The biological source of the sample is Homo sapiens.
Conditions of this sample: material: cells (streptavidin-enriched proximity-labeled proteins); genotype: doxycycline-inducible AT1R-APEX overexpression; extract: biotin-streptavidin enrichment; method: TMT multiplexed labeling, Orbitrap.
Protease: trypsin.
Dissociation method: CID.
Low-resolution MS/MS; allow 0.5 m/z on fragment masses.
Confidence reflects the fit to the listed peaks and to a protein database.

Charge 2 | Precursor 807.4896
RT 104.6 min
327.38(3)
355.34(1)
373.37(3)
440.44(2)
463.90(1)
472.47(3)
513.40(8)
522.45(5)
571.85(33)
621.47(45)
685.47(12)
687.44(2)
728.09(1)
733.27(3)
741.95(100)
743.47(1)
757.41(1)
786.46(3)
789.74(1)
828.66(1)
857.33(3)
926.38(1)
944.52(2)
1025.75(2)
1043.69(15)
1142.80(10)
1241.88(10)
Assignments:
y3: 373.37
y4: 472.47
y8: 828.66
b4: 687.44
b5: 786.46
b7: 944.52
b8: 1043.69
b9: 1142.80
b10: 1241.88
y3-H2O: 355.34
b2-NH3: 440.44
b8-H2O: 1025.75
Proposed sequence: [TMT6plex]-LNTEVASVVVQLL - 99%
Mods: a TMT 6/10/11-plex tag on the N-terminus
Error: +2.7 ppm
Share of listed intensity explained: 20%
Backbone bonds with an ion: 6 of 12
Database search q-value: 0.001
Protein match: Insulin receptor substrate 4 (IRS4, O14654)
Protein's organism: Homo sapiens
Precursor neutral mass: 1612.965 Da
Termini: one end was not made by the enzyme
Stretches of unproven order: L1-E4, A6-S7, Q11-L13